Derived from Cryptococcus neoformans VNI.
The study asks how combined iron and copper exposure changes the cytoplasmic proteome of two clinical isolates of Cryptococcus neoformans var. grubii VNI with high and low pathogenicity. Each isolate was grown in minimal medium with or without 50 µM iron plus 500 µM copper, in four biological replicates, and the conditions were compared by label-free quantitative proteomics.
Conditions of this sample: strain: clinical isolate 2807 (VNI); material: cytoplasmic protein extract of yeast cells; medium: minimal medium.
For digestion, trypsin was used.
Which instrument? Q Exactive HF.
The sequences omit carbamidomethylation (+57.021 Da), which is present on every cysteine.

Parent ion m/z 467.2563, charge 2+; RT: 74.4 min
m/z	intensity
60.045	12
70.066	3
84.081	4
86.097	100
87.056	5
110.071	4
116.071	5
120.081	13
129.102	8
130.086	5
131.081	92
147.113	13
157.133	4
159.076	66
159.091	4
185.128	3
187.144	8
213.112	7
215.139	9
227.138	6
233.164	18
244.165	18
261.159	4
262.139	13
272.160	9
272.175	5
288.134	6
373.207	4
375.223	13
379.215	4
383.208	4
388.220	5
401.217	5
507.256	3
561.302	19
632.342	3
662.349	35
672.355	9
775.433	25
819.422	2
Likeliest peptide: SALTWLDK
Match confidence: almost certain, 99%
Chemical formula: C43H68N10O13
Precursor mass error: +1.4 ppm
Explained intensity: 85%
Protein's organism: Cryptococcus neoformans
Precursor neutral mass: 932.498 Da
Order not fixed by the main ion series: S1-A2
Marked peaks:
m/z 147.113: y1
m/z 262.139: y2
m/z 375.223: y3
m/z 561.302: y4
m/z 662.349: y5
m/z 775.433: y6
m/z 388.220: y6++
m/z 159.076: b2
m/z 272.160: b3
m/z 373.207: b4
m/z 129.102: y1-H2O
m/z 130.086: y1-NH3
m/z 379.215: y6-H2O++
m/z 60.045: a1
m/z 131.081: a2
m/z 244.165: a3
m/z 157.133: internal AL-CO
m/z 185.128: internal AL
m/z 187.144: internal LT-CO
m/z 215.139: internal LT
m/z 288.134: internal TW
m/z 383.208: internal LTW-H2O
m/z 401.217: internal LTW
m/z 84.081: imm. K-NH3
m/z 86.097: imm. L/I
m/z 159.091: imm. W